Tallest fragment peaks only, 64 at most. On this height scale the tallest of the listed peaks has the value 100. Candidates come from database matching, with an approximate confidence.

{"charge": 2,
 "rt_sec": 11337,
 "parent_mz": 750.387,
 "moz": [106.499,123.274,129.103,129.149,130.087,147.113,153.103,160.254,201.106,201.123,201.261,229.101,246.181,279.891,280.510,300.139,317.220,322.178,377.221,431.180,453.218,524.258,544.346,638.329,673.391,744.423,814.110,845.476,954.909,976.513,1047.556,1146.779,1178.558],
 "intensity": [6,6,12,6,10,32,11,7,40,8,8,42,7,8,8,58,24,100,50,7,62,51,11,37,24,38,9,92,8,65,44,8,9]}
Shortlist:
#1 [-17.0265]-QLPMAMTAENLAVK (confidence 99%)
Modifications: cyclisation to pyroglutamate on the N-terminus
Formula: C65H110N16O20S2
Monoisotopic mass: 1498.7524 Da
Matched intensity: 83%
Bonds covered: 11 of 13
Protein match: 3-ketoacyl-CoA thiolase, mitochondrial (ACAA2, P42765)
Residues: 158-171
Protein's organism: Homo sapiens
Observed mass: 1498.759 Da
Order not shown by the fragments: Q1-L2, N10-L11
Matched peaks: y1 147.113, y2 246.181, y3 317.220, y5 544.346, y6 673.391, y7 744.423, y8 845.476, y9 976.513, y10 1047.556, y12++ 638.329, b3 322.178, b4 453.218, b5 524.258, y1-H2O 129.103, y1-NH3 130.087, internal-PM-CO 201.106, internal-PM 229.101, internal-PMA 300.139, internal-PMAM 431.180

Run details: The sample was prepared from Homo sapiens. Sample details: method: Q Exactive, LC-MS/MS. Fragmentation was done with HCD.